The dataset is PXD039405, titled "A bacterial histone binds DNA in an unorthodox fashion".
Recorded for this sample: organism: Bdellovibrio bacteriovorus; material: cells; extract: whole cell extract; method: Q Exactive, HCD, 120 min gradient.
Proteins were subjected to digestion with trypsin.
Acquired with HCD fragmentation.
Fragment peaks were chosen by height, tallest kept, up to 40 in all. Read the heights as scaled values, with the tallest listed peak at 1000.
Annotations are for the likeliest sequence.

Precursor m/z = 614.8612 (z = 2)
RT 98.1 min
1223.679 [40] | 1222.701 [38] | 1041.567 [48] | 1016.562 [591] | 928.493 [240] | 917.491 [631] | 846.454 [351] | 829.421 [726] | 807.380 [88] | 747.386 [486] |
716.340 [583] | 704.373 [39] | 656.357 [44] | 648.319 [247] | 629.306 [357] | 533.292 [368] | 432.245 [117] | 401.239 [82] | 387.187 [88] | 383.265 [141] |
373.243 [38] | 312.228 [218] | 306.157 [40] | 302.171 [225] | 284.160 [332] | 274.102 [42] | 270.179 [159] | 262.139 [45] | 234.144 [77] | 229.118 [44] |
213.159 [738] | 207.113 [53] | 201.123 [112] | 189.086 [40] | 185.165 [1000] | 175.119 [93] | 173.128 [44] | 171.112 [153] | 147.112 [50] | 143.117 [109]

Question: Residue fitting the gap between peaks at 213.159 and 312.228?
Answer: The distance between the peaks is 99.069, which fits the residue mass of valine (V), 99.068.

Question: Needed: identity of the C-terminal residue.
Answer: K = lysine.

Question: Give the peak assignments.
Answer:
147.112 y1 +K
262.139 y2 +D
432.245 y4 +GL
533.292 y5 +T
648.319 y6 +D
747.386 y7 +V
846.454 y8 +V
917.491 y9 +A
1016.562 y10 +V
213.159 b2 +VI
312.228 b3 +V
383.265 b4 +A
829.421 y8-NH3
185.165 a2
143.117 int. VA-CO
171.112 int. VA
201.123 int. LD-CO
229.118 int. LD
270.179 int. VAV
274.102 int. DTG
387.187 int. DTGL

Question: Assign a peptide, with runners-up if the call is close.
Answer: VIVAVVDTGLDK (confidence 99%)

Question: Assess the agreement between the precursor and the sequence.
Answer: The calculated m/z is 614.8610, so the error is +0.3 ppm.

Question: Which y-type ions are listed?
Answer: y1, y2, y4, y5, y6, y7, y8, y9 and y10.

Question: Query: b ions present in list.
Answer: b2, b3 and b4.

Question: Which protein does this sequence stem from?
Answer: Serine protease (B9G79_06525, A0A1Z3N721, Bdellovibrio bacteriovorus), residues 156 to 167.